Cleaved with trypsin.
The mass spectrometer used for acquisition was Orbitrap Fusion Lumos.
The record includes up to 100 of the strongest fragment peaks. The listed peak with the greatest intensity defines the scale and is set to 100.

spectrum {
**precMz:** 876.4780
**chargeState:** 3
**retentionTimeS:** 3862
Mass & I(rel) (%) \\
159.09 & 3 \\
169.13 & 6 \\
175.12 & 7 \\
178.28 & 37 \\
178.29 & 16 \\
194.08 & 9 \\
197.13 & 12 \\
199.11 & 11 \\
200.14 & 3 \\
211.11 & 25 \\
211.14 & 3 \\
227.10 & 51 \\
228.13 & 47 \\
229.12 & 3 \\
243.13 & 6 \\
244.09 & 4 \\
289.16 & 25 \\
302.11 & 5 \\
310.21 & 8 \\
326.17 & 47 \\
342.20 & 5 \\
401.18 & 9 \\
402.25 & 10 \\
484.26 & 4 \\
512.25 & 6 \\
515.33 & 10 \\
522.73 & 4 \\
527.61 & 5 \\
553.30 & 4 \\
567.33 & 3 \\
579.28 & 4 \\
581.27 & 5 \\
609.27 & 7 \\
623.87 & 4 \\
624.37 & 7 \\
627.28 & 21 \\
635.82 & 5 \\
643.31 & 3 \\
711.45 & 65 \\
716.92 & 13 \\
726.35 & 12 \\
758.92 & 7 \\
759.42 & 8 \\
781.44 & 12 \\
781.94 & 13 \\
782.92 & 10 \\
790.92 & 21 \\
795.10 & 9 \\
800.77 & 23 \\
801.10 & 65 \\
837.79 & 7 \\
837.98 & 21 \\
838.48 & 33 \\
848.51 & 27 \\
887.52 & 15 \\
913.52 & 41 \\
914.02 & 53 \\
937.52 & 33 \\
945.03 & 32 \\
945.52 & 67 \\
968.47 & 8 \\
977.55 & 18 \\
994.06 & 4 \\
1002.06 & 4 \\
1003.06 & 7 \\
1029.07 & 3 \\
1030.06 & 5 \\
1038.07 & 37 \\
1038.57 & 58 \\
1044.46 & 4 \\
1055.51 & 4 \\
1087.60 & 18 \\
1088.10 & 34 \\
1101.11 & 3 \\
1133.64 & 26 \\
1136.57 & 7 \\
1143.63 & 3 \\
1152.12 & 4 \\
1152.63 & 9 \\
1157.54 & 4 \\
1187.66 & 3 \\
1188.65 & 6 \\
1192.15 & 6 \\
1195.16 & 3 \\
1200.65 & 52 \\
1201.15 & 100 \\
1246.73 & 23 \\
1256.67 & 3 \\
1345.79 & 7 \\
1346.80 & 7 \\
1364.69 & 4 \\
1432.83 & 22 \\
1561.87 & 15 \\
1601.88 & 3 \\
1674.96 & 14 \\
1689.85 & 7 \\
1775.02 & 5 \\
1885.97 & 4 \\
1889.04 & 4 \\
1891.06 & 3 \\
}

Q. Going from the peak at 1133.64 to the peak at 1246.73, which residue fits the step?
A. Delta = 113.09; match: leucine or isoleucine (L/I) (residue mass 113.08).

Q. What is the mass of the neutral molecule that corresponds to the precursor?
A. The m/z less the proton mass (1.00728), all multiplied by 3, is 2626.412 Da.

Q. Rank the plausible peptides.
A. VQPEVWDVLESVIREHPVLLNR
Conf.: 0.99

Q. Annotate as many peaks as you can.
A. 1201.15: y(20)^2+ isotope; 945.52: y(16)^2+ isotope; 801.10: y(20)^3+ isotope; 711.45: y(6); 1038.57: y(17)^2+ isotope; 1200.65: y(20)^2+; 228.13: b(2); 326.17: PEV internal; 1038.07: y(17)^2+; 1088.10: y(18)^2+ isotope; 838.48: y(14)^2+ isotope; 945.03: y(16)^2+; 848.51: y(7); 1133.64: y(9); 211.11: b(2)-NH3; 289.16: y(2); 800.77: y(20)^3+; 1246.73: y(10); 1432.83: y(12); 627.28: PEVWD internal; 837.98: y(14)^2+; 977.55: y(8); 1087.60: y(18)^2+; 1561.87: y(13); 887.52: y(15)^2+; 1674.96: y(14); 781.94: y(13)^2+ isotope; 716.92: y(12)^2+; 726.35: PEVWDV internal; 781.44: y(13)^2+; 402.25: y(3); 515.33: y(4); 401.18: VWD internal; 1152.63: y(19)^2+ isotope; 310.21: PVL internal; 175.12: y(1); 1346.80: y(11) isotope; 1345.79: y(11); 1192.15: y(20)-NH3^2+; 342.20: VLE internal; 553.30: b(5); 1889.04: y(16); 1152.12: y(19)^2+; 623.87: y(10)^2+; 1364.69: b(12)-NH3; 200.14: a(2); 567.33: y(9)^2+; 1029.07: y(17)-H2O^2+; 159.09: imm(W); 1143.63: y(19)-NH3^2+